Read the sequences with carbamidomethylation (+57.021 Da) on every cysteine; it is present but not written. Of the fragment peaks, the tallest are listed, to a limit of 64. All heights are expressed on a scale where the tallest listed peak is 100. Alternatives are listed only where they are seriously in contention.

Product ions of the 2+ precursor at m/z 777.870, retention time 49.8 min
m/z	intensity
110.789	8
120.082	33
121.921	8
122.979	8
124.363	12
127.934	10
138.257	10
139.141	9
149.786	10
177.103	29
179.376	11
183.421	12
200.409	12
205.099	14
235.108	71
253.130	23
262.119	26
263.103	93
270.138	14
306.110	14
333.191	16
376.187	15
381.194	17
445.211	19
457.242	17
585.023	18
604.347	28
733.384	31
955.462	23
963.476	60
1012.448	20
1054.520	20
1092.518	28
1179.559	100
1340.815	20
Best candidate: DFLSEETEASLASR
Chance of being right: 0.99
Lower-ranked matches: none
Formula: C65H103N17O27; Monoisotopic mass: 1553.7209 Da; Backbone bonds with an ion: 7 of 13; Order not shown by the fragments: D1-F2, E6-T7, A9-L11, A12-R14
Annotated peaks: 333.191 -> y3 +ASR, 604.347 -> y6 +ASL, 733.384 -> y7 +E, 963.476 -> y9 +ET, 1092.518 -> y10 +E, 1179.559 -> y11 +S, 263.103 -> b2 +DF, 376.187 -> b3 +L, 445.211 -> b4-H2O, 235.108 -> a2, 120.082 -> F immonium

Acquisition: Source species: Homo sapiens. The spectra were recorded with HCD fragmentation.